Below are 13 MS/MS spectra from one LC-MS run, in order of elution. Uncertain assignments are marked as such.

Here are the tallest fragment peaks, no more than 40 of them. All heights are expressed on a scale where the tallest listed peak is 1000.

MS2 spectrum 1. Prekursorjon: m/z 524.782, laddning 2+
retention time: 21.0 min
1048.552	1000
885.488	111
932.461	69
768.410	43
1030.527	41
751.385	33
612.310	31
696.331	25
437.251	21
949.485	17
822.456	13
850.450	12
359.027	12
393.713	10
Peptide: VPRSGDRVY (confident, 99%)
Calculated monoisotopic mass: 1047.5461 Da
Intensity explained: 87%
Protein match: Ubiquitin carboxyl-terminal hydrolase 13 (USP13, Q92995)
What each peak is: 437.251: y3; 612.310: b6; 696.331: y6; 751.385: b7-NH3; 768.410: b7; 850.450: b8-NH3; 932.461: y8-NH3; 949.485: y8; 1048.552: precursor

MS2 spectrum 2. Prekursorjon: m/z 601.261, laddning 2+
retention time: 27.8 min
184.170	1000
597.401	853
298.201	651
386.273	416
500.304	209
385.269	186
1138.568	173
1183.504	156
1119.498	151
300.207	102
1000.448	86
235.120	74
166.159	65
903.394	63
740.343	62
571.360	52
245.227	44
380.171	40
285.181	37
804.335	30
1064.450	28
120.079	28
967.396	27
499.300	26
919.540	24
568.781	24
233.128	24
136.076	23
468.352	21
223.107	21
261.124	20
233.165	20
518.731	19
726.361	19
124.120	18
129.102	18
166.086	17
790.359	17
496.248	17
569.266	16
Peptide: HPYFYGDRM(ox) (fairly confident, 90%)
Calculated monoisotopic mass: 1200.5022 Da
Intensity explained: 9%
Protein match: WD repeat- and FYVE domain-containing protein 4 (WDFY4, Q6ZS81)
What each peak is: 120.079: Imm-F; 136.076: Imm-Y; 235.120: b2; 380.171: b3-H2O; 518.731: b8++; 804.335: y6; 903.394: y7-CH4SO; 967.396: y7; 1000.448: y8-CH4SO; 1064.450: y8

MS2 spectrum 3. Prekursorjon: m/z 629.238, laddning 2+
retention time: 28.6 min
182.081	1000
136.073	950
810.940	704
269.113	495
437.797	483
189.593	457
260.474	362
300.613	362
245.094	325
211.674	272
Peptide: M(ox)PAEENADDSY (fairly confident, 90%)
Calculated monoisotopic mass: 1256.4503 Da
Intensity explained: 51%
Protein match: B-cell linker protein (BLNK, Q8WV28)
What each peak is: 136.073: Imm-Y; 182.081: y1; 245.094: b2; 269.113: y2

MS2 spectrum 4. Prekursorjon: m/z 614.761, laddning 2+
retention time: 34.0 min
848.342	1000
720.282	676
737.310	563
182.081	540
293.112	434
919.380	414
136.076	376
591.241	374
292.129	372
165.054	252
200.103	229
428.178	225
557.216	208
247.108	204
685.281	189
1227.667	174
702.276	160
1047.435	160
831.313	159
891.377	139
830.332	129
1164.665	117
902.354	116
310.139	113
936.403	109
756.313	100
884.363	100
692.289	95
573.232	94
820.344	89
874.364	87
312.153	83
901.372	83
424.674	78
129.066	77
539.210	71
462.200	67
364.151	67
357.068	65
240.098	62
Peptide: YPSGGEEQAQY (leaning, 70%); PYSGGEEQAQY (doubtful, 30%)
These differ by one swap of neighbours.
What each peak is (first sequence): 136.076: Imm-Y; 182.081: y1; 200.103: QA internal; 292.129: y2-H2O; 293.112: y2-NH3; 310.139: y2; 364.151: y3-NH3; 428.178: PSGGE internal; 462.200: b5; 557.216: PSGGEE internal; 573.232: b6-H2O; 591.241: b6; 692.289: a7; 702.276: b7-H2O; 720.282: b7; 820.344: a8; 830.332: b8-H2O; 831.313: b8-NH3; 848.342: b8; 901.372: b9-H2O; 902.354: b9-NH3; 919.380: b9; 1047.435: b10

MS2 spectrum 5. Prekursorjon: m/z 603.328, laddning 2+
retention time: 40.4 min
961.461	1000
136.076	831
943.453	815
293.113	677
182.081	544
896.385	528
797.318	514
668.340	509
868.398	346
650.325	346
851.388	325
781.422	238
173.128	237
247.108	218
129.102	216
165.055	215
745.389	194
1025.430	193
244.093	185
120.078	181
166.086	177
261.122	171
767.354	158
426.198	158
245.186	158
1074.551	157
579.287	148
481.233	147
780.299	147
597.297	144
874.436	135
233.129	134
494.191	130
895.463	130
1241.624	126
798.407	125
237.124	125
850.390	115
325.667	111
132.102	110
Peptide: YPVKEQESIL (fairly confident, 85%); KEKIDMESLL (doubtful, 10%)
The fragments do not clearly separate these candidates.
Calculated monoisotopic mass: 1204.6340 Da
Intensity explained: 35%
Protein match: Solute carrier family 35 member F5 (SLC35F5, Q8WV83)
What each peak is (first sequence): 132.102: y1; 136.076: Imm-Y; 233.129: a2; 245.186: y2; 261.122: b2; 481.233: b8++; 745.389: b6; 874.436: b7; 943.453: b8-H2O; 961.461: b8; 1074.551: b9

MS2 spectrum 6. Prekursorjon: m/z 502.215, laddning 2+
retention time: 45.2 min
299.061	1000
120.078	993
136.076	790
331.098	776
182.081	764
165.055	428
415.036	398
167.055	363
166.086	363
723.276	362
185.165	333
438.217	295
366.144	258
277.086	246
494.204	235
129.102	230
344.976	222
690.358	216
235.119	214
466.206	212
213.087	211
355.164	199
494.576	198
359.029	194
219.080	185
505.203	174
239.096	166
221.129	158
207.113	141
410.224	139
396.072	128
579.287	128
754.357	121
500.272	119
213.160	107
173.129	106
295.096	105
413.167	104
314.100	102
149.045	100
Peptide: M(ox)AFQNDVY (confident, 99%)
Calculated monoisotopic mass: 1002.4117 Da
Intensity explained: 32%
Protein match: Stearoyl-CoA desaturase (SCD, O00767)
What each peak is: 120.078: Imm-F; 136.076: Imm-Y; 182.081: y1; 219.080: b2; 366.144: b3; 494.204: b4; 505.203: FQND internal; 723.276: b6

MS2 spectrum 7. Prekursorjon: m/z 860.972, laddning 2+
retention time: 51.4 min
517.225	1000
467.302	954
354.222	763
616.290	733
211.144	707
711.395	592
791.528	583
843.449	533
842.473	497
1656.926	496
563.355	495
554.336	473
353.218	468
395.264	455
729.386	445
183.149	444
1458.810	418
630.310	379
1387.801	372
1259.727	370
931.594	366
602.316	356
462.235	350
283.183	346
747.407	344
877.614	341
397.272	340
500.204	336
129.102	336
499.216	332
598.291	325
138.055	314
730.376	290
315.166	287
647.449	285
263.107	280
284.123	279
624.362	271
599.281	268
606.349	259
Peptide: GPEPSQLKPLVIQAM(ox)P (fairly confident, 90%)
Calculated monoisotopic mass: 1719.9229 Da
Intensity explained: 10%
Protein match: Importin subunit beta-1 (KPNB1, Q14974)
What each peak is: 263.107: y2; 284.123: b3; 1259.727: b12; 1387.801: b13; 1458.810: b14

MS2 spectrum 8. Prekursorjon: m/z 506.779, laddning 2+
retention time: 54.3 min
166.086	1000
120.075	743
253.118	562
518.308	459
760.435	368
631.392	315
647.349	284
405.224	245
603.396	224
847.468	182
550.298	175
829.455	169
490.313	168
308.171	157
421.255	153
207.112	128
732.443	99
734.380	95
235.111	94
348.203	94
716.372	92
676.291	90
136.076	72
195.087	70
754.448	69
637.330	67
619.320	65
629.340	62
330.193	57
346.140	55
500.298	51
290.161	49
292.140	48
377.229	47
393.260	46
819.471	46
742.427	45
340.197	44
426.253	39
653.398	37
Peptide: LPHGLIESF (confident, 99%)
Calculated monoisotopic mass: 1011.5389 Da
Intensity explained: 72%
Protein match: Putative GTP-binding protein 6 (GTPBP6, O43824)
What each peak is: 166.086: y1; 195.087: HG internal; 235.111: y2-H2O; 253.118: y2; 292.140: PHG internal; 308.171: HGL internal; 330.193: b3-H2O; 348.203: b3; 377.229: a4; 405.224: b4; 421.255: HGLI internal; 490.313: a5; 500.298: b5-H2O; 518.308: b5; 603.396: a6; 631.392: b6; 647.349: PHGLIE internal; 732.443: a7; 742.427: b7-H2O; 760.435: b7; 819.471: a8; 829.455: b8-H2O; 847.468: b8

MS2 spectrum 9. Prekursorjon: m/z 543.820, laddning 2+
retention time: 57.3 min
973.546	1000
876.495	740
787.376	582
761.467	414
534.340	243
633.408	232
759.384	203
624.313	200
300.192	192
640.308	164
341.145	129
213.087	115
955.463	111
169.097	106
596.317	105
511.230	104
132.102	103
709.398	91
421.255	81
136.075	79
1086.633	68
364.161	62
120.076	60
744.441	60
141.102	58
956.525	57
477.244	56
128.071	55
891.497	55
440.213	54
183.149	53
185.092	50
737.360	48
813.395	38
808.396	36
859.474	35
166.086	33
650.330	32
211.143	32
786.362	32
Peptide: IPDQVIRVF (leaning, 80%); LPDQVLRVF (doubtful, 15%)
I/L variants: identical fragment masses.
What each peak is (first sequence): 166.086: y1; 183.149: a2; 185.092: PD-CO internal; 211.143: b2; 213.087: PD internal; 341.145: PDQ internal; 421.255: y3; 440.213: PDQV internal; 534.340: y4; 633.408: y5; 709.398: PDQVIR internal; 744.441: y6-NH3; 761.467: y6; 859.474: y7-NH3; 876.495: y7; 956.525: y8-NH3; 973.546: y8; 1086.633: precursor

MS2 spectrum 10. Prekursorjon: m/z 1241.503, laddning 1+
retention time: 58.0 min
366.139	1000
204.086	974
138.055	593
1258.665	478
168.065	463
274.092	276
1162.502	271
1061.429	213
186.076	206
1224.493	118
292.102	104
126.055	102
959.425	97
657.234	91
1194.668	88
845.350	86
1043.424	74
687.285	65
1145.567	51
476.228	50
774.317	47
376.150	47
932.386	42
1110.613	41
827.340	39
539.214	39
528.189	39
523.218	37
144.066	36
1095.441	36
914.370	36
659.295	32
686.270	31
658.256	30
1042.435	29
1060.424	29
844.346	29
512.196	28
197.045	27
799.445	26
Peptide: FPYDYSASEY (fairly confident, 90%)
Calculated monoisotopic mass: 1240.4924 Da
Intensity explained: 4%
Protein match: Stearoyl-CoA desaturase (SCD, O00767)
What each peak is: 523.218: b4; 686.270: b5; 844.346: b7; 1042.435: b9-H2O; 1060.424: b9; 1224.493: precursor-NH3

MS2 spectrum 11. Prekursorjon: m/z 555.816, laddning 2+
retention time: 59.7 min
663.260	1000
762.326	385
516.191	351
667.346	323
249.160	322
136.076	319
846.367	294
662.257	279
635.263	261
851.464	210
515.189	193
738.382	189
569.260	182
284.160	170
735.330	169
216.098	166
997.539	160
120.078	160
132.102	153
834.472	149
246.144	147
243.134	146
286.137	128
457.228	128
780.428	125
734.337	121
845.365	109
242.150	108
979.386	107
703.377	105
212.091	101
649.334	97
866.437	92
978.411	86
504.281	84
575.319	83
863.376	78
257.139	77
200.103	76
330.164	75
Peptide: IYDKFIAQL (confident, 99%)
Calculated monoisotopic mass: 1109.6121 Da
Intensity explained: 29%
Protein match: Polyamine-modulated factor 1 (PMF1, Q6P1K2)
What each peak is: 132.102: y1; 136.076: Imm-Y; 242.150: y2-H2O; 243.134: y2-NH3; 249.160: a2; 504.281: DKFI internal; 649.334: b5-H2O; 667.346: b5; 780.428: b6; 834.472: y7; 851.464: b7; 997.539: y8

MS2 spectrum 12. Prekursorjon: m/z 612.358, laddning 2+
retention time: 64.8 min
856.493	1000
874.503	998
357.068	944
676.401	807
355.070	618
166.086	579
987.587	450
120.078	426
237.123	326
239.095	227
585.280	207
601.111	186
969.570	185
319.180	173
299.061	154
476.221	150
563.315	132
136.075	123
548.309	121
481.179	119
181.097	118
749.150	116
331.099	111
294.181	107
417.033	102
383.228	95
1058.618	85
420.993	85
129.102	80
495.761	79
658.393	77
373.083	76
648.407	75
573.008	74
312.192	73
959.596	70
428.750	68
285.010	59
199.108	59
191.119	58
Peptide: KTVYALPTIAF (confident, 99%)
Calculated monoisotopic mass: 1222.6962 Da
Intensity explained: 57%
Protein match: Sodium-coupled neutral amino acid symporter 1 (SLC38A1, Q9H2H9)
What each peak is: 136.075: Imm-Y; 166.086: y1; 181.097: PT-H2O internal; 199.108: PT internal; 237.123: y2; 312.192: b3-NH3; 383.228: ALPT internal; 428.750: b8-H2O++; 548.309: y5; 563.315: b5; 648.407: a6; 658.393: b6-H2O; 676.401: b6; 856.493: b8-H2O; 874.503: b8; 959.596: a9; 969.570: b9-H2O; 987.587: b9; 1058.618: b10

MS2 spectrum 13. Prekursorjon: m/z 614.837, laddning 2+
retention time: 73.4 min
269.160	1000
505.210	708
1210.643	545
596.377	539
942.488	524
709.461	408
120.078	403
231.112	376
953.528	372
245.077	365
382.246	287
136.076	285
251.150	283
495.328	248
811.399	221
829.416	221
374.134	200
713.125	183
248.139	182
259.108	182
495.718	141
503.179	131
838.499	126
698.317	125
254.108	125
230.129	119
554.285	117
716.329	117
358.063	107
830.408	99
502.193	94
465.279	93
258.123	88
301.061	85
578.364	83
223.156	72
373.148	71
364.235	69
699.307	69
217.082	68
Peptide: QFDELTLLHL (confident, 99%)
Calculated monoisotopic mass: 1227.6499 Da
Intensity explained: 60%
Protein match: Heat shock protein 75 kDa, mitochondrial (TRAP1, Q12931)
What each peak is: 217.082: DE-CO internal; 245.077: DE internal; 248.139: a2; 251.150: y2-H2O; 258.123: b2-H2O; 259.108: b2-NH3; 269.160: y2; 364.235: y3-H2O; 373.148: b3-H2O; 374.134: b3-NH3; 382.246: y3; 465.279: TLLH internal; 495.328: y4; 502.193: b4-H2O; 503.179: b4-NH3; 578.364: y5-H2O; 596.377: y5; 709.461: y6; 716.329: b6-H2O; 829.416: b7-H2O; 838.499: y7; 942.488: b8-H2O; 953.528: y8

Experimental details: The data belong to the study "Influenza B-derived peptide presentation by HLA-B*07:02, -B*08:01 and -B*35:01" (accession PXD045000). Organism(s): Homo sapiens. Sample details: strain: C1R.B*35:01; material: B-lymphoblastoid cells; genotype: transfected with HLA-B*35:01; treatment: uninfected; extract: HLA class I peptides immunopurified with W6/32 antibody; fraction: pool 7. Proteolytic digestion was not part of the sample preparation. Acquisition instrument: Q Exactive.